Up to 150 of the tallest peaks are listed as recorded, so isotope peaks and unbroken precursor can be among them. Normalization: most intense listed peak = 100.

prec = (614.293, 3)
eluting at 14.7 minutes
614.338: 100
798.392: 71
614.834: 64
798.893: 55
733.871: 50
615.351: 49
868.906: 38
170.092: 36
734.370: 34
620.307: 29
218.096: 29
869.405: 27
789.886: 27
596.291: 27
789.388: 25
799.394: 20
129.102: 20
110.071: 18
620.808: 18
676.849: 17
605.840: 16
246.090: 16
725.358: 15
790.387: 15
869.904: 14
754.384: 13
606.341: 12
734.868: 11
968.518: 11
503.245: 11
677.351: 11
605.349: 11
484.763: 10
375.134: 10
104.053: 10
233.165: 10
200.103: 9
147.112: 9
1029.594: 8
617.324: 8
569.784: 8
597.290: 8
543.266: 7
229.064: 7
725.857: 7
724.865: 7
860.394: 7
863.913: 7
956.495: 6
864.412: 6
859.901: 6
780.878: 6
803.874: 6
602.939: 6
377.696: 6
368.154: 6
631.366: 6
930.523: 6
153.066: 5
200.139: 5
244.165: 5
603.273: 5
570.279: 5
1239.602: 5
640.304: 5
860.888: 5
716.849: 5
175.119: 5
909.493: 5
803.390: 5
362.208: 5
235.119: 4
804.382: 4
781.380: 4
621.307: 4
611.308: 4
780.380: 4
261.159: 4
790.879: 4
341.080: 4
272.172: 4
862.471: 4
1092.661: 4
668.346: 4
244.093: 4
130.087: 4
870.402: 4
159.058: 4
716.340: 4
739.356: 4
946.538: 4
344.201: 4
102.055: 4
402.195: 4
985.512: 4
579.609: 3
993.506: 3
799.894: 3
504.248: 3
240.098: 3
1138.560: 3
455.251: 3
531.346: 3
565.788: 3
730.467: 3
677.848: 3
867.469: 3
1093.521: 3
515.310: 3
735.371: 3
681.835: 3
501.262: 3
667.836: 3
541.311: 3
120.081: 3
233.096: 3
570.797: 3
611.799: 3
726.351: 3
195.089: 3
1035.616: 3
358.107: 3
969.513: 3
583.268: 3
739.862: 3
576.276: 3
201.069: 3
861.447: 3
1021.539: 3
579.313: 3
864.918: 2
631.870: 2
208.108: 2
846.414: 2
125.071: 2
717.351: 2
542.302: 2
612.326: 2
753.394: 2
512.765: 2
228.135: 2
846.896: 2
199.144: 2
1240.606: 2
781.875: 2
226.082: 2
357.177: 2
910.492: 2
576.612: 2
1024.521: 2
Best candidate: NMENLTNDRLHTN[Ammonia-loss]GTK
Confidence: medium, 70%
Identified fragments: [(102.055, "Imm-E"), (104.053, "Imm-M"), (110.071, "Imm-H"), (129.102, "y1-18"), (130.087, "y1-17"), (147.112, "y1"), (200.139, "NL-28 internal"), (218.096, "a2"), (226.082, "EN-18 internal"), (228.135, "NL internal"), (229.064, "b2-17"), (244.093, "EN internal"), (246.090, "b2"), (357.177, "ENL internal"), (358.107, "b3-17"), (375.134, "b3"), (402.195, "y4"), (455.251, "y8^2"), (503.245, "y5"), (504.248, "y5 M+1"), (512.765, "y9^2"), (569.784, "y10^2"), (576.276, "y15^3"), (576.612, "y15^3 M+1"), (611.308, "y11-18^2"), (611.799, "y11-17^2"), (620.307, "y11^2"), (620.808, "y11^2 M+1"), (621.307, "y11^2 M+2"), (640.304, "y6"), (676.849, "y12^2"), (677.351, "y12^2 M+1"), (677.848, "y12^2 M+2"), (724.865, "y13-18^2"), (725.358, "y13-17^2"), (725.857, "y13-17^2 M+1"), (733.871, "y13^2"), (734.370, "y13^2 M+1"), (734.868, "y13^2 M+2"), (735.371, "y13^2 M+3"), (753.394, "y7"), (789.388, "y14-18^2"), (789.886, "y14-17^2"), (790.387, "y14-17^2 M+1"), (798.392, "y14^2"), (798.893, "y14^2 M+1"), (799.394, "y14^2 M+2"), (799.894, "y14^2 M+3"), (863.913, "y15^2"), (864.412, "y15^2 M+1"), (864.918, "y15^2 M+2"), (909.493, "y8"), (910.492, "y8 M+1"), (1024.521, "y9"), (1138.560, "y10"), (1239.602, "y11"), (1240.606, "y11 M+1")]

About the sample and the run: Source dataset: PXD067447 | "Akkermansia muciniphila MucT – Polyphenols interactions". Taxon: Akkermansia muciniphila ATCC BAA-835. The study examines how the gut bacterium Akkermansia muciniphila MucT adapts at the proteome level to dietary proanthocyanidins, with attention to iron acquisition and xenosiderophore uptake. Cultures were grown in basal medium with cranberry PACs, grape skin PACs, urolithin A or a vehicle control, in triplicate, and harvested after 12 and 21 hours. Sample conditions: strain: MucT (ATCC BAA-835); material: cells; medium: basal medium; treatment: vehicle control; time: 21 h. The peptides result from digestion with trypsin. MS2 spectra: HCD, acquired on Orbitrap Exploris 480.